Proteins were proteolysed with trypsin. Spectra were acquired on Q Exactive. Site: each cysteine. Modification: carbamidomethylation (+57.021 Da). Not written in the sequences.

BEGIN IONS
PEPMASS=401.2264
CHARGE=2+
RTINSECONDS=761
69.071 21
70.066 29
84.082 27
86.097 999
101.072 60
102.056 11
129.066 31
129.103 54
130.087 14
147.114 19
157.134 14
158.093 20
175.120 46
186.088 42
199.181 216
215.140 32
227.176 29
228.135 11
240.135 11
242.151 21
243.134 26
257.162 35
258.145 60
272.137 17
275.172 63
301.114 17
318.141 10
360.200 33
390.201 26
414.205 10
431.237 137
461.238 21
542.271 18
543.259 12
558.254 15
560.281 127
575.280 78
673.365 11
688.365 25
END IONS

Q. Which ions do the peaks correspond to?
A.
mz,ion
147.114,y1
275.172,y2
390.201,y3
461.238,y4
575.280,y5
688.365,y6
227.176,b2
129.103,y1-H2O
130.087,y1-NH3
257.162,y2-H2O
258.145,y2-NH3
558.254,y5-NH3
199.181,a2
158.093,int NA-CO
186.088,int NA
228.135,int IN
301.114,int NAD
84.082,imm. K-NH3
86.097,imm. L/I
101.072,imm. Q

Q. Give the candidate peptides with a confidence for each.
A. IINADQK (very high, 99%)
Further peaks fit a co-eluting peptide: GAIEAANR [z=2] - b2 129.066, y1 175.120, b3 242.151, y3 360.200, y4 431.237, y5 560.281, y6 673.365